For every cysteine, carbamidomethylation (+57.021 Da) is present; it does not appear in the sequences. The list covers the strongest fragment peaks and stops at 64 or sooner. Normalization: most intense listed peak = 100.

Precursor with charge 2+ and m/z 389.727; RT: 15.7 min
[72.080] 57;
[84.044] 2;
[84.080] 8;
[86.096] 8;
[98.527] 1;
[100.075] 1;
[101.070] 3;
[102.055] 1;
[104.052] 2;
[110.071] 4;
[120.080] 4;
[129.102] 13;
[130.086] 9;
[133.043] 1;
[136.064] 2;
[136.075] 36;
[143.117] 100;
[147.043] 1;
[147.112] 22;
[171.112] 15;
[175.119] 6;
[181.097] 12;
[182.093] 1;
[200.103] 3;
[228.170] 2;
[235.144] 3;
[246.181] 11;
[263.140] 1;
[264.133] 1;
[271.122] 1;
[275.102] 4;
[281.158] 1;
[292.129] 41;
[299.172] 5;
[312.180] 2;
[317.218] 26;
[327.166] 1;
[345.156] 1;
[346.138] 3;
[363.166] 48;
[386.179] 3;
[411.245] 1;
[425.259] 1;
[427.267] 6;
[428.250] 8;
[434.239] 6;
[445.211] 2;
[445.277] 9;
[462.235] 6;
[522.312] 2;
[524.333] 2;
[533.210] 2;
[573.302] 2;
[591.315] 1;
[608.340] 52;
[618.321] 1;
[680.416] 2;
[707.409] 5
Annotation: 147.112 [y1 +K], 246.181 [y2 +V], 317.218 [y3 +A], 445.277 [y4 +Q], 608.340 [y5 +Y], 707.409 [y6 +V], 171.112 [b2 +AV], 462.235 [b4 +YQ], 129.102 [y1-H2O], 130.086 [y1-NH3], 228.170 [y2-H2O], 427.267 [y4-H2O], 428.250 [y4-NH3], 591.315 [y5-NH3], 445.211 [b4-NH3], 143.117 [a2], 434.239 [a4], 200.103 [internal QA], 235.144 [internal VY-CO], 263.140 [internal VY], 264.133 [internal YQ-CO], 292.129 [internal YQ], 299.172 [internal QAV], 363.166 [internal YQA], 72.080 [Imm-V], 84.044 [Imm-Q-NH3], 84.080 [Imm-K-NH3], 101.070 [Imm-Q], 136.075 [Imm-Y]
Leading candidate: AVYQAVK
How sure: 99%
Elemental formula: C36H59N9O10; Theoretical neutral mass: 777.4385 Da; Matched intensity: 87%; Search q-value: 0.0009; Protein's organism: Toxoplasma gondii
Further peaks fit a co-eluting peptide: NRDM[Oxidation]LPLHR/3 at m/z 389.87, with 175.119 [y1], 312.180 [y2], 386.179 [b3], 425.259 [y3], 522.312 [y4], 533.210 [b4]

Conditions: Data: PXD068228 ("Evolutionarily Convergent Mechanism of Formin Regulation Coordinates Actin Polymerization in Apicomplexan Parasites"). The sample analysed here came from Toxoplasma gondii ME49. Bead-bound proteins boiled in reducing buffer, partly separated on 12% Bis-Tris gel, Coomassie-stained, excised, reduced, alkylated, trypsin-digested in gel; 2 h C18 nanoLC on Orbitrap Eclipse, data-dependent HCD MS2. Recorded for this sample: strain: ME49; extract: in-gel tryptic digest. The digesting enzyme was trypsin. The instrument in this experiment was Orbitrap Eclipse.